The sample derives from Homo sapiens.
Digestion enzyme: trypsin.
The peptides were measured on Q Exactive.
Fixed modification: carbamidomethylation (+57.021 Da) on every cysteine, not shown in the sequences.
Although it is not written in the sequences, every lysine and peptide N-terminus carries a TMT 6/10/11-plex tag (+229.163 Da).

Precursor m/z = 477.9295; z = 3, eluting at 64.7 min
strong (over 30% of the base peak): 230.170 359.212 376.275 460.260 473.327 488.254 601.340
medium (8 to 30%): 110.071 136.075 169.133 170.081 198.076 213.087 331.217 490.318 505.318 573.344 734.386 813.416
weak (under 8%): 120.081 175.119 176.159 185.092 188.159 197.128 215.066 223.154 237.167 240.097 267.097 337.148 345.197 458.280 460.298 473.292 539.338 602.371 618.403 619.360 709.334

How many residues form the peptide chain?
A total of 8 residues.

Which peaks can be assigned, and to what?
376.275 is y1+ +K; 490.318 is y2+ +N; 619.360 is y3+ +E; 734.386 is y4+ +D; 359.212 is b1+ +E; 488.254 is b2+ +E; 601.340 is b3+ +L; 813.416 is b5+ +PD; 473.292 is y2-NH3+; 331.217 is a1+; 460.260 is a2+; 573.344 is a3+; 185.092 is PD-CO internal; 213.087 is PD internal; 230.170 is whole tag

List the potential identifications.
EELPDENK
Match probability: 99%
Alternative assignments: nothing close